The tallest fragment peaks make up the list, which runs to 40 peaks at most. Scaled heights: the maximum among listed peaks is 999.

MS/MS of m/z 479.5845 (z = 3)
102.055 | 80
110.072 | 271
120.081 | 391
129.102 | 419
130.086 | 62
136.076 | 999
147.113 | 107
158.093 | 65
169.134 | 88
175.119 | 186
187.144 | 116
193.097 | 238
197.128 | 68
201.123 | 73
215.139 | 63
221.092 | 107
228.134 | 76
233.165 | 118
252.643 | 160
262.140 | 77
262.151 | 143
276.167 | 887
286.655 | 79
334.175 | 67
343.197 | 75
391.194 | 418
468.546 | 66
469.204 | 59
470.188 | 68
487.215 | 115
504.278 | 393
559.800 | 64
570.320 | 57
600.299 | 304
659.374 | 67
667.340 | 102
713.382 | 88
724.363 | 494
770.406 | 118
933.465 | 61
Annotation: y1 +R at 175.12; y2 +T at 276.17; y3 +D at 391.19; y4 +L at 504.28; y4^2+ at 252.64; y5 +Y at 667.34; y5^2+ at 334.18; y6 +G at 724.36; b4 at 487.22; b5 +L at 600.30; b6 +L at 713.38; b7 +G at 770.41; b8 +Y at 933.47; y1-17 at 158.09; b4-18 at 469.20; b4-17 at 470.19; int(GY-28) at 193.10; int(GY) at 221.09; E immonium at 102.06; Y immonium at 136.08
Likeliest peptide: NDKELLGYLDTR
Match probability: 99%
Mods: none
Formula: C62H101N17O22
Explained intensity: 67%
Bond coverage: 8 of 11
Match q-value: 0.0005
From protein: Uncharacterized protein YbfF (ybfF, O31446)
Species: Bacillus subtilis
Observed mass: 1435.732 Da

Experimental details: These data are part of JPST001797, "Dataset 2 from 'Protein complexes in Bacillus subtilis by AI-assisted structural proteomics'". organism=Bacillus subtilis subsp. subtilis str. 168. The digestion used trypsin. Which instrument? Q Exactive HF.